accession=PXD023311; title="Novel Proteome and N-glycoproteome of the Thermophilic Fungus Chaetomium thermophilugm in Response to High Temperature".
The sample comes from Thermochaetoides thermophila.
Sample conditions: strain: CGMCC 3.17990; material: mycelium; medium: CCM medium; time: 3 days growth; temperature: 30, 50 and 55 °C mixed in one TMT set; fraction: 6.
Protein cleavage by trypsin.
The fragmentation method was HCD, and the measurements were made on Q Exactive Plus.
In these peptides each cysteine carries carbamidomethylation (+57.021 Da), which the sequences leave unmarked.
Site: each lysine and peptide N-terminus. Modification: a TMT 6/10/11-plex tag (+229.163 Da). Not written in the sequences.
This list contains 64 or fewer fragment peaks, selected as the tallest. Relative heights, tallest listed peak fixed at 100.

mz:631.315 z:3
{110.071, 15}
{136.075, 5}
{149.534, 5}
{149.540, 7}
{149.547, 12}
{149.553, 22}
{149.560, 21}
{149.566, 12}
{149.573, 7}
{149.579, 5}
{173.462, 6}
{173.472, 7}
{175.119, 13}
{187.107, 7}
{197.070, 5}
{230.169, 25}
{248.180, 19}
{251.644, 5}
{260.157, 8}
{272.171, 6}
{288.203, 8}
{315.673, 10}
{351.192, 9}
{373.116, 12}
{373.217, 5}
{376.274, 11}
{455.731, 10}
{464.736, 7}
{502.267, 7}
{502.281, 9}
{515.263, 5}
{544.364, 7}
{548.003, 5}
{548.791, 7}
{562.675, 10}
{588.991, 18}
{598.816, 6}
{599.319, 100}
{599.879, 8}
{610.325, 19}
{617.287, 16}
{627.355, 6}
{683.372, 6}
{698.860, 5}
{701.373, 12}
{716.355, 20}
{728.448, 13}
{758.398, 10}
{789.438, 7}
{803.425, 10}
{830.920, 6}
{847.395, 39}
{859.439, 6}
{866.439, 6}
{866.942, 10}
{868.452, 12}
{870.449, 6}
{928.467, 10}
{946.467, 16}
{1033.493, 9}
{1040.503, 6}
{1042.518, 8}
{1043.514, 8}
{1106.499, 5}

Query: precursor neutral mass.
1890.923 Da, from (m/z − 1.00728) × 3.

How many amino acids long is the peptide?
Peptide length = 16 residues.

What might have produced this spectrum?
1. GSQQAGTSVMVDETPR (prob. 0.99)

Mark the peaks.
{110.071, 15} ?
{136.075, 5} ?
{149.534, 5} ?
{149.540, 7} ?
{149.547, 12} ?
{149.553, 22} ?
{149.560, 21} ?
{149.566, 12} ?
{149.573, 7} ?
{149.579, 5} ?
{173.462, 6} ?
{173.472, 7} ?
{175.119, 13} y1
{187.107, 7} ?
{197.070, 5} ?
{230.169, 25} cleaved tag
{248.180, 19} ?
{251.644, 5} ?
{260.157, 8} ?
{272.171, 6} y2
{288.203, 8} ?
{315.673, 10} ?
{351.192, 9} ?
{373.116, 12} ?
{373.217, 5} y3
{376.274, 11} ?
{455.731, 10} ?
{464.736, 7} y8-H2O²⁺
{502.267, 7} y4
{502.281, 9} b3
{515.263, 5} ?
{544.364, 7} ?
{548.003, 5} ?
{548.791, 7} ?
{562.675, 10} ?
{588.991, 18} ?
{598.816, 6} ?
{599.319, 100} ?
{599.879, 8} ?
{610.325, 19} ?
{617.287, 16} y5
{627.355, 6} ?
{683.372, 6} b5-H2O
{698.860, 5} ?
{701.373, 12} b5
{716.355, 20} y6
{728.448, 13} ?
{758.398, 10} b6
{789.438, 7} ?
{803.425, 10} ?
{830.920, 6} ?
{847.395, 39} y7
{859.439, 6} b7
{866.439, 6} ?
{866.942, 10} ?
{868.452, 12} ?
{870.449, 6} ?
{928.467, 10} b8-H2O
{946.467, 16} b8
{1033.493, 9} y9
{1040.503, 6} ?
{1042.518, 8} ?
{1043.514, 8} ?
{1106.499, 5} ?

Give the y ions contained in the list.
y1, y2, y3, y4, y5, y6, y7 and y9.

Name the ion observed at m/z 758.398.
At m/z 758.398: b6, corresponding to the first 6 residues (GSQQAG), charge 1+.

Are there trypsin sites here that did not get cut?
Missed sites: 0.